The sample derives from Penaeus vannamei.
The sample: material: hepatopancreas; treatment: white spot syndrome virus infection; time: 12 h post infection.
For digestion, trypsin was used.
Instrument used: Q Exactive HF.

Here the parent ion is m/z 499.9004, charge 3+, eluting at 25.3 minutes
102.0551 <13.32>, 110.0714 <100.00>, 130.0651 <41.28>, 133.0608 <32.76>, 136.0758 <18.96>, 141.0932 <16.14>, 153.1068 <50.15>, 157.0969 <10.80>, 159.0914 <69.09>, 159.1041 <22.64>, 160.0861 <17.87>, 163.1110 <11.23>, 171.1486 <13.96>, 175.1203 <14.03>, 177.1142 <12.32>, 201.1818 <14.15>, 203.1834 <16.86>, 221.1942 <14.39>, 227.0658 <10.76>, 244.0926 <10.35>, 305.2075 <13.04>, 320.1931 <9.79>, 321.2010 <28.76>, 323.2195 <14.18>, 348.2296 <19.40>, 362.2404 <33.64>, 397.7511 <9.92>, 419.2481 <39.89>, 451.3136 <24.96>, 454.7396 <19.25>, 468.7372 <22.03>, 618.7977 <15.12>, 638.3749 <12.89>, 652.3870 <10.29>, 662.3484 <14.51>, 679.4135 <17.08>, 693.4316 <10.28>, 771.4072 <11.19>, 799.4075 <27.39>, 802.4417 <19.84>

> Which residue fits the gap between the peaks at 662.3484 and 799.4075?
The residue mass of histidine (H) is 137.0589, which matches the gap of 137.0591.

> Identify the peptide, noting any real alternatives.
(+304.21)-NWGHHWNEN
Assignment confidence: 99%

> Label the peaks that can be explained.
ion	m/z
immonium E	102.0551
immonium H	110.0714
y1	133.0608
immonium W	159.0914
y2-H2O	244.0926
whole tag	305.2075
b1	419.2481
b5++	468.7372
b7++	618.7977
b3	662.3484
b4	799.4075

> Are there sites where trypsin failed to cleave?
Count: 0.

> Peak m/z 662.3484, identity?
The ion b3 gives the peak at m/z 662.3484; it corresponds to the first 3 residues (NWG), charge 1+.

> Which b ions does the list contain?
b1, b3, b4, b5 and b7.